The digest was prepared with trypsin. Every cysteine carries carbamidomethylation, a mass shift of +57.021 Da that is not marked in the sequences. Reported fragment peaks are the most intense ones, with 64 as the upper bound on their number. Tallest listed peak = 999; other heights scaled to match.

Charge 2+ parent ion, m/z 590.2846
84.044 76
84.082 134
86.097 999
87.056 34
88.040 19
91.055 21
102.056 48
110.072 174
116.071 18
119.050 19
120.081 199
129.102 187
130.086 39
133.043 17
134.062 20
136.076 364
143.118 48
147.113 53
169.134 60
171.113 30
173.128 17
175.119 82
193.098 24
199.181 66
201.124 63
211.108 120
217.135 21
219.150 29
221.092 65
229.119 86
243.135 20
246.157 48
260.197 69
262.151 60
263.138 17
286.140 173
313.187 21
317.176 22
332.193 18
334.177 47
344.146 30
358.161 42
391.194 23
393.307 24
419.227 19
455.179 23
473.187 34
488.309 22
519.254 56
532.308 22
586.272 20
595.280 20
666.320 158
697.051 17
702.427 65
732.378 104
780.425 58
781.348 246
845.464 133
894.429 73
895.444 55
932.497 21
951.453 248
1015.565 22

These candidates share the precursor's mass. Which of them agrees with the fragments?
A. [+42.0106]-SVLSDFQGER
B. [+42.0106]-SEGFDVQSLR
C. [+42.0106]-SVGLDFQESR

[+42.0106]-SVGLDFQESR, labeled C. Matched b and y ion counts: 3 for A, 1 for B and 10 for C.

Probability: 0.99
Ions assigned: immonium L/I 86.10 | y8 951.45 | y6 781.35 | immonium F 120.08 | b3 286.14 | y5 666.32 | b2-18 211.11 | b2 229.12 | y1 175.12 | immonium E-18 84.04 | y7 894.43 | a2 201.12 | y2 262.15 | y4 519.25 | int. GL-28 143.12 | a1 102.06 | int. GL 171.11 | y3 391.19 | immonium D 88.04
Apparently also in the isolation window: YGIIEDIDIK/2 at m/z 589.82, with y1 147.11 | b2 221.09 | y2 260.20 | b3 334.18 | y4 488.31 | y6 732.38 | y7 845.46 | y9 1015.57